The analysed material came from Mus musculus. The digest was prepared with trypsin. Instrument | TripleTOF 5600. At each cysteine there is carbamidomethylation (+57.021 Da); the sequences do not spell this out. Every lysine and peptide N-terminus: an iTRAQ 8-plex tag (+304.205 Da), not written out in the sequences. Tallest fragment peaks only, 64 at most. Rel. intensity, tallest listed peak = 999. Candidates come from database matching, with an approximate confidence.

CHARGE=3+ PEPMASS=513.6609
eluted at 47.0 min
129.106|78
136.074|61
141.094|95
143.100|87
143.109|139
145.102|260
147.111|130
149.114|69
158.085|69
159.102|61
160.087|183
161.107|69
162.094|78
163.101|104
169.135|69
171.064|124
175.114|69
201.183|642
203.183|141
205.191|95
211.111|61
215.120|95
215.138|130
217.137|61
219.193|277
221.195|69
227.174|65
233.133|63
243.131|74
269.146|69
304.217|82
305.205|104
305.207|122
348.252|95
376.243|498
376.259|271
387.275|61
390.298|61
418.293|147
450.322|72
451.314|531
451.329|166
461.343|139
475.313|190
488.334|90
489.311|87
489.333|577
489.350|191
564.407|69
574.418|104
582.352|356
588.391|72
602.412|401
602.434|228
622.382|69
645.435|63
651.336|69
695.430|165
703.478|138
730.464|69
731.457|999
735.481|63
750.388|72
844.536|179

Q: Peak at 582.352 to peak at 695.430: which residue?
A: Gap 113.078: leucine or isoleucine (L/I), residue mass 113.084.

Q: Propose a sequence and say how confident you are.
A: ALLEIIMK
Confidence: high
Not ruled out: -

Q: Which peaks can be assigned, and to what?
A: tag ion at 305.207, a1 at 348.252, b1 at 376.243, y1 at 451.314, a2 at 461.343, b2 at 489.333, a3 at 574.418, y2 at 582.352, b3 at 602.412, y3 at 695.430, b4 at 731.457, b5 at 844.536

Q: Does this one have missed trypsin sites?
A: Count: 0.

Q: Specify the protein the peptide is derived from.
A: DnaJ homolog subfamily B member 14 (Dnajb14, Q149L6), residues 45 to 52.

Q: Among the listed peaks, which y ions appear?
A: y1, y2 and y3.

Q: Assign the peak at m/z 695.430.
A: The identity of the m/z 695.430 peak is y3: the last 3 residues (IMK), charge 1+.